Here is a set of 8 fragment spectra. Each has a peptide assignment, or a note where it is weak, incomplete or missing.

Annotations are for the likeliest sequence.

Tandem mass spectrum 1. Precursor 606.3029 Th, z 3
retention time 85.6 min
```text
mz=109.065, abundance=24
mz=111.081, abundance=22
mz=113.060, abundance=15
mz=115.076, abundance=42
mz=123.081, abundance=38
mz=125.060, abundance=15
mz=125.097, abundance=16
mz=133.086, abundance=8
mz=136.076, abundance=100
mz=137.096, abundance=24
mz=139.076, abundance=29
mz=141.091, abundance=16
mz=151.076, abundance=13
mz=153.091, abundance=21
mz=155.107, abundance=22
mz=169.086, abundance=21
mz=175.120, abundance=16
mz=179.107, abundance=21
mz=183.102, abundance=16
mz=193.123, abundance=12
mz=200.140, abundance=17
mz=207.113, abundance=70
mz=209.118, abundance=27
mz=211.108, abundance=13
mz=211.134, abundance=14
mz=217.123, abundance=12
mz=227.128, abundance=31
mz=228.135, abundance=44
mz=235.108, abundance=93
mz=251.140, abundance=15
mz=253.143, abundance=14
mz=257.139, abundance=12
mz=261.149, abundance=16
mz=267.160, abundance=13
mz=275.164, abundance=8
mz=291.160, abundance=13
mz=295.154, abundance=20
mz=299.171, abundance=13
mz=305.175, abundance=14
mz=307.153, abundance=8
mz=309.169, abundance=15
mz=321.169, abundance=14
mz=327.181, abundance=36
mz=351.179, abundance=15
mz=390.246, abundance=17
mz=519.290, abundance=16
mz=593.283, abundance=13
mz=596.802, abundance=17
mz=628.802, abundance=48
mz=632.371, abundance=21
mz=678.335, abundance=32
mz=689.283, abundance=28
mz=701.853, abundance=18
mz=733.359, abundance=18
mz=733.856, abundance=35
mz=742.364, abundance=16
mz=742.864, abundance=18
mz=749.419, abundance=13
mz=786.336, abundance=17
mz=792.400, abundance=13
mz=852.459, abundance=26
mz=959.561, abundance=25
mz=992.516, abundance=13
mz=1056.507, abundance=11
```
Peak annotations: y1 = 175.120, y3 = 390.246, y4 = 519.290, y5 = 632.371, y7 = 852.459, y9 = 1056.507, y10(2+) = 593.283, y11(2+) = 628.802, y12(2+) = 678.335, y13(2+) = 742.364, b2 = 235.108, y4-18(2+) = 251.140, y9-64 = 992.516, y11-64(2+) = 596.802, y13-18(2+) = 733.359, y13-17(2+) = 733.856, a2 = 207.113, internal AVQ = 299.171, immonium Y = 136.076, y13(2+) iso1 = 742.864
What it could be: {"YAVQVAEGM(ox)GYLESKR": "99%"}

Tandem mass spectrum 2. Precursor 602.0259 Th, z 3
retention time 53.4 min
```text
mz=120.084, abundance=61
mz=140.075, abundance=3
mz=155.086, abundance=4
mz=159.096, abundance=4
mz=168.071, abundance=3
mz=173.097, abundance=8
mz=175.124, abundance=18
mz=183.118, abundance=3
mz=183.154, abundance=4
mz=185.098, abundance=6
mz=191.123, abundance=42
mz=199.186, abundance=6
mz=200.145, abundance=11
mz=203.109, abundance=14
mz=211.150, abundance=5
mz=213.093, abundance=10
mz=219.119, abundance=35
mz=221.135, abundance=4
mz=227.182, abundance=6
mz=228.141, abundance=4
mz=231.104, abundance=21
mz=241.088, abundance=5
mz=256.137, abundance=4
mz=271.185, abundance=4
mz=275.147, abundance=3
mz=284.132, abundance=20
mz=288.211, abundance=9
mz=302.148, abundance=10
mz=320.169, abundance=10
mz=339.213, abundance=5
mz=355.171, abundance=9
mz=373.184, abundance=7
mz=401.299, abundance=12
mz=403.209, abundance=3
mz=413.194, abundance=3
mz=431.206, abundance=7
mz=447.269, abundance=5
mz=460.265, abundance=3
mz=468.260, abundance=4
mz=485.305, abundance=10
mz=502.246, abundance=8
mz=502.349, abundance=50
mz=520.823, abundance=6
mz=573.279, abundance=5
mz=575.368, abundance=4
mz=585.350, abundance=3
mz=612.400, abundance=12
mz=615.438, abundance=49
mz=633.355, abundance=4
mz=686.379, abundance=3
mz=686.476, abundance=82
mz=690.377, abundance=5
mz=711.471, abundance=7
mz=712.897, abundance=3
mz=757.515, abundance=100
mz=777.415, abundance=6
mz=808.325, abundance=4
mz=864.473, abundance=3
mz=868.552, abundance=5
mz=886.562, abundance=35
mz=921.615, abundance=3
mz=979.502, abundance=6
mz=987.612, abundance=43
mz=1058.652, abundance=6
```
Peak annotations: y4-17 = 485.305
What it could be: {"(carb)-VKSLKFATEAAITILR": "60%"}

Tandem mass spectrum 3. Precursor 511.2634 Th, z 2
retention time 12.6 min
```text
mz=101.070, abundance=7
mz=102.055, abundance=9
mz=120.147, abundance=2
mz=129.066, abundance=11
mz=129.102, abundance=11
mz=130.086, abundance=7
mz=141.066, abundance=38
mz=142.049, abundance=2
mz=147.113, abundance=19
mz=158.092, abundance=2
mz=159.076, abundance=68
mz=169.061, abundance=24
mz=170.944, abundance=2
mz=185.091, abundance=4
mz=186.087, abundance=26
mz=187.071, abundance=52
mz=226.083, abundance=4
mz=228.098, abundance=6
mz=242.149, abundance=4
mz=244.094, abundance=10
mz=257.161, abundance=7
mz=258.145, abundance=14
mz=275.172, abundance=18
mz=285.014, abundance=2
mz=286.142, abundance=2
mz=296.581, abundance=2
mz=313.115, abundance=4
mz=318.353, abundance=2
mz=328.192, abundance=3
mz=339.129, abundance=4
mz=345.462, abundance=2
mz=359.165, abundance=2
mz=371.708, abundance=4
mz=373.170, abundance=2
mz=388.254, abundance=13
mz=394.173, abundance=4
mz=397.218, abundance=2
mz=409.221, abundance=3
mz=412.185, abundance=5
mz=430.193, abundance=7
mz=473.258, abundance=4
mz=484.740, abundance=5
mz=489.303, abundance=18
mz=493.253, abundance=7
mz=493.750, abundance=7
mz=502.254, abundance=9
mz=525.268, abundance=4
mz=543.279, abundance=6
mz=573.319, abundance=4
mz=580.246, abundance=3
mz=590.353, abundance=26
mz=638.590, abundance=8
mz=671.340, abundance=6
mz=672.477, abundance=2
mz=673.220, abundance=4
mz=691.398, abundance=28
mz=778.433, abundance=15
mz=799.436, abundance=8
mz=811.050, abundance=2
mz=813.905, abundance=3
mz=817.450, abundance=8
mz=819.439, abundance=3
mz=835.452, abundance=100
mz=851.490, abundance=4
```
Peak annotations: y1 = 147.113, y2 = 275.172, y3 = 388.254, y4 = 489.303, y5 = 590.353, y6 = 691.398, y7 = 778.433, y8 = 835.452, b2 = 187.071, b3 = 244.094, y1-18 = 129.102, y1-17 = 130.086, y2-18 = 257.161, y2-17 = 258.145, y5-17 = 573.319, y8-18 = 817.450, y8-18(2+) = 409.221, b2-18 = 169.061, b3-18 = 226.083, b4-18 = 313.115, a2 = 159.076, precursor-18(2+) = 502.254, internal LQ = 242.149, immonium Q = 101.070
What it could be: {"GQ(deam)GSTTTLQK": "99%"}

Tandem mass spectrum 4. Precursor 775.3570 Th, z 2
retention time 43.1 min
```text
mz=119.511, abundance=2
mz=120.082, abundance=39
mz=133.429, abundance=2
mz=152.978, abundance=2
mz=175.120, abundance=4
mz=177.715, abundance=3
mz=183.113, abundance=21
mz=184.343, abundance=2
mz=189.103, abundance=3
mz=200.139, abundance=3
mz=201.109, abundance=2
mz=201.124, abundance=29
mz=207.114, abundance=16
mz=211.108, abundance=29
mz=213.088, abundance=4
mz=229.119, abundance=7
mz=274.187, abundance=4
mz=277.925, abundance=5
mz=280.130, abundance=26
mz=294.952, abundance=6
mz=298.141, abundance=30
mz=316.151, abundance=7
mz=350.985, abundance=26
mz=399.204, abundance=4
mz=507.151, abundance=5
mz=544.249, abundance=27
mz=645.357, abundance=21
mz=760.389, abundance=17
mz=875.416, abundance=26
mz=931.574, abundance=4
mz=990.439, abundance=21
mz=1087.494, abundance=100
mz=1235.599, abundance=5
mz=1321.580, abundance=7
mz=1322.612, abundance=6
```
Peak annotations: y1 = 175.120, y2 = 274.187, y5 = 645.357, y6 = 760.389, y7 = 875.416, y8 = 990.439, y9 = 1087.494, y9(2+) = 544.249, y11 = 1321.580, b2 = 229.119, b3 = 316.151, b2-18 = 211.108, b3-18 = 298.141, a2 = 201.124, internal PD = 213.088, immonium F = 120.082
What it could be: {"Q(deam)VSFPDDDEEIVR": "99%"}

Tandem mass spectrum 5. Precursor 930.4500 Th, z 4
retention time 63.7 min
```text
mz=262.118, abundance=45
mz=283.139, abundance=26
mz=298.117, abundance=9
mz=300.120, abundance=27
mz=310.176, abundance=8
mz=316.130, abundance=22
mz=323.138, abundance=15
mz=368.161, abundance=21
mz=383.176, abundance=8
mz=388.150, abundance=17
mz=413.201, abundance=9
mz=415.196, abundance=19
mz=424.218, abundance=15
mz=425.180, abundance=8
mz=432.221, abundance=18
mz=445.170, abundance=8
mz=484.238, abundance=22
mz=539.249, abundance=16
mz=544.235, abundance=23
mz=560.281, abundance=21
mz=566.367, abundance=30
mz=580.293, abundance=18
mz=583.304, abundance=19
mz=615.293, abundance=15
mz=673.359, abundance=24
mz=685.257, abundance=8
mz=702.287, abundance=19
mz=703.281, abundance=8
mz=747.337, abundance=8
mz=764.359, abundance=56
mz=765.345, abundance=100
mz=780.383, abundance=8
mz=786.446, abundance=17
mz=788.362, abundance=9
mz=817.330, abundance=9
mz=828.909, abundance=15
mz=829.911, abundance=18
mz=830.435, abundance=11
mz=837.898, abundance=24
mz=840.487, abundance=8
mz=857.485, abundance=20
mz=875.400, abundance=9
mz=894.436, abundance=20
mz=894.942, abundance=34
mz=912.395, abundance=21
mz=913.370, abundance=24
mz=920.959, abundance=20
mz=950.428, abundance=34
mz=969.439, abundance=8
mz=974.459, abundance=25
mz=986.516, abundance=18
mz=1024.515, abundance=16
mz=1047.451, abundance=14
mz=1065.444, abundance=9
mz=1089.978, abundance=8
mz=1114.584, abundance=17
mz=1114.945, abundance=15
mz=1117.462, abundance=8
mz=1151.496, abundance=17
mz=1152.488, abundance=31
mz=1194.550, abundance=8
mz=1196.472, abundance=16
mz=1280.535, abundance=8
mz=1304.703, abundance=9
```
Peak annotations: y3 = 432.221, y4 = 560.281, y5 = 673.359, y6 = 786.446, y7 = 857.485, y8 = 986.516, y9 = 1114.584, b16(2+) = 788.362, b17(2+) = 837.898, b18(2+) = 894.436, b19(2+) = 974.459, y3-17 = 415.196, b18(2+) iso1 = 894.942
What it could be: {"KAPDAGGC(cam)LHADPDLGVLC(cam)PTGC(cam)QLQEALLQQER isolated at M+1": "90%"}

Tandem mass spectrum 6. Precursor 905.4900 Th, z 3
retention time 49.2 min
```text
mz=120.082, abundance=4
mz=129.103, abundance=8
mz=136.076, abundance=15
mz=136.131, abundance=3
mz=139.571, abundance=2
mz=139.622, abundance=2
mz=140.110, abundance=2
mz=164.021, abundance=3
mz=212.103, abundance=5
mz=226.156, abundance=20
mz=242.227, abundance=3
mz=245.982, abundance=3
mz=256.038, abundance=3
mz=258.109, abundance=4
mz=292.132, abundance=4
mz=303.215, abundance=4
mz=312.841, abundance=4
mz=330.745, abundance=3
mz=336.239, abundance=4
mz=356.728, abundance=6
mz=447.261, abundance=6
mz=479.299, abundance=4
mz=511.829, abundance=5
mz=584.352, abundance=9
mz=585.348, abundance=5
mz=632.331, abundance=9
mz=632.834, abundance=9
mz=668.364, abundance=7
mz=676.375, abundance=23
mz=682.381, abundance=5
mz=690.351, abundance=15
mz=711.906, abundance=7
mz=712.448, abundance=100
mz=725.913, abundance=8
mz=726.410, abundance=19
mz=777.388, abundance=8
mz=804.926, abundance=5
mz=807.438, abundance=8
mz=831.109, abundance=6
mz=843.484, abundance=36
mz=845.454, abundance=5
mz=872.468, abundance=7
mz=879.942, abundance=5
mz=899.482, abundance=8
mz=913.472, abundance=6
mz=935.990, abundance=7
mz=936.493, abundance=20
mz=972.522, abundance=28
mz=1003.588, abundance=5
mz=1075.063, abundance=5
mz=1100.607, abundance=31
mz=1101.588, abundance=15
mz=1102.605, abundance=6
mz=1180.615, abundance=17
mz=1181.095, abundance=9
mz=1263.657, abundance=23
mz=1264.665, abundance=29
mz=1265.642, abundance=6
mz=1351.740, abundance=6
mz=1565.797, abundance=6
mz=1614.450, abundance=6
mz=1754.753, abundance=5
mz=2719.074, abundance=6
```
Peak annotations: y2 = 303.215, y6 = 712.448, y6(2+) = 356.728, y7 = 843.484, y8 = 972.522, y10 = 1263.657, y10(2+) = 632.331, y18(2+) = 1075.063, y20(2+) = 1180.615, b2 = 226.156, b12 = 1351.740, b12(2+) = 676.375, b13(2+) = 725.913, b14(2+) = 807.438, b16(2+) = 935.990, y1-18 = 129.103, b3-18 = 336.239, precursor-17(3+) = 899.482, internal PN = 212.103, internal QE = 258.109, internal YQ = 292.132, immonium F = 120.082, immonium Y = 136.076, y10(2+) iso1 = 632.834, b13(2+) iso1 = 726.410, b16(2+) iso1 = 936.493, y10 iso1 = 1264.665
What it could be: {"KPKPNPNLLFSDVYQEMPAQLRK isolated at M+1": "90%"}

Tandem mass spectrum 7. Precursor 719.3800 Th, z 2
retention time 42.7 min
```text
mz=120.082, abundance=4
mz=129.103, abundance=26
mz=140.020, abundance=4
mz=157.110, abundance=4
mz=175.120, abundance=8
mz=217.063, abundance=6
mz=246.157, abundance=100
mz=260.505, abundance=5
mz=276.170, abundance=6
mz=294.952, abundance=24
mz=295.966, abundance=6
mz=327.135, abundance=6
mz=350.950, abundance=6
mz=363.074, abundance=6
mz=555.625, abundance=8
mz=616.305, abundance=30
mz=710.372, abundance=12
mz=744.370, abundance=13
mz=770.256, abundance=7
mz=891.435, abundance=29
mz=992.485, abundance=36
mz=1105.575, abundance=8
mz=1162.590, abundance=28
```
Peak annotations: y1 = 175.120, y2 = 246.157, y6 = 616.305, y7 = 744.370, y8 = 891.435, y9 = 992.485, y10 = 1105.575, y11 = 1162.590, b2 = 276.170, y1-18 = 157.110, precursor-18(2+) = 710.372, immonium F = 120.082
What it could be: {"KFGLTFQSPADAR": "99%"}

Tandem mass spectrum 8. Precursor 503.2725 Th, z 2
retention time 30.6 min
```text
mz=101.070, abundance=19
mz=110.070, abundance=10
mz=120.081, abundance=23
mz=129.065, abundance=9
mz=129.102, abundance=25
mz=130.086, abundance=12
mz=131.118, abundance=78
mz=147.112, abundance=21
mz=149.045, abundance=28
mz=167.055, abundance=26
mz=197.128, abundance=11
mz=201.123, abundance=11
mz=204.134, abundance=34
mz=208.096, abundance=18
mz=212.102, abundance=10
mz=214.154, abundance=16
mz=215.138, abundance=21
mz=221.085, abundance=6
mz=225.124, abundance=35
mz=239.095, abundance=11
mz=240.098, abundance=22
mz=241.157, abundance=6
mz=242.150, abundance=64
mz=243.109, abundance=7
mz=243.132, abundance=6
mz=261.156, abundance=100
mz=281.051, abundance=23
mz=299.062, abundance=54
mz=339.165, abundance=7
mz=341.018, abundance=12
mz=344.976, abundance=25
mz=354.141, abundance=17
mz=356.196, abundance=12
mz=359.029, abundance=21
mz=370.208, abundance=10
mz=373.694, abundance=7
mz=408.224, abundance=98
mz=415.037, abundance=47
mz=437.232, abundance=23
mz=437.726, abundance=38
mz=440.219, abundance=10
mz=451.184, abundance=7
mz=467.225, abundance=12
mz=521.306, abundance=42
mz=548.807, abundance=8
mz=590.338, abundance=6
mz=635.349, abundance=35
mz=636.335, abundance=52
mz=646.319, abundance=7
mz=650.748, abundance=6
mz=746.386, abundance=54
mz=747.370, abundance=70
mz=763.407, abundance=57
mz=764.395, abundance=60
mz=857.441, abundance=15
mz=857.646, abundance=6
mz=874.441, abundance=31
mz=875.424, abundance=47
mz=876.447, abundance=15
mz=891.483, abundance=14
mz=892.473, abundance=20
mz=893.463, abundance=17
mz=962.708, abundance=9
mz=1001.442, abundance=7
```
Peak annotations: y1 = 147.112, y2 = 204.134, y3 = 261.156, y4 = 408.224, y5 = 521.306, y6 = 636.335, y7 = 764.395, b2 = 242.150, b3 = 370.208, y1-18 = 129.102, y1-17 = 130.086, y7-17 = 747.370, y8-17 = 875.424, b2-17 = 225.124, b4-18 = 467.225, a2 = 214.154, immonium Q = 101.070, immonium F = 120.081
What it could be: {"LQQN(deam)LFGGK": "98%"}

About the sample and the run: Organism of origin: Homo sapiens. Protease for the digest: trypsin. The fragments were produced by HCD.